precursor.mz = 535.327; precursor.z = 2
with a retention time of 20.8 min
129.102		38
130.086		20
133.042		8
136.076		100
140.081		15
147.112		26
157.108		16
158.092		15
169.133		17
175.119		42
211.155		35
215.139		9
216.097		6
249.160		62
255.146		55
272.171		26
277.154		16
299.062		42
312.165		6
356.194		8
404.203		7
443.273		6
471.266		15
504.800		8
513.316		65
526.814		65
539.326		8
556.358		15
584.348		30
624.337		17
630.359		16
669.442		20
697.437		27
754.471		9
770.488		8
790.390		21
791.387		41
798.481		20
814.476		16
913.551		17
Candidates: {"RVNTLITPR": "99%"}
Modified residues: none
Calculated monoisotopic mass: 1068.6404 Da
Matched intensity: 40%
Bond coverage: 7 of 8
From protein: Large ribosomal subunit protein uL23 (rpl23a, Q54BQ3)
Protein's organism: Dictyostelium discoideum
Neutral mass: 1068.639 Da
Order taken from the database: N3-T4
Peak assignments:
  175.119 y1
  272.171 y2
  814.476 y7
  913.551 y8
  471.266 b4
  584.348 b5
  697.437 b6
  798.481 b7
  157.108 y1-18
  158.092 y1-17
  255.146 y2-17
  356.194 y3-17
  443.273 a4
  556.358 a5
  669.442 a6
  770.488 a7
  526.814 precursor-17^2+

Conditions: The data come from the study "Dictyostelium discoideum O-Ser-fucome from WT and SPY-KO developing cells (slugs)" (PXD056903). Organism of origin: Dictyostelium discoideum. The sample: strain: AX3; genotype: wild type; treatment: immunoprecipitation with anti-O-Ser-fucose antibody; extract: anti-FOS immunoprecipitate. The protease here was trypsin. Spectra were recorded on Q Exactive Plus using HCD fragmentation.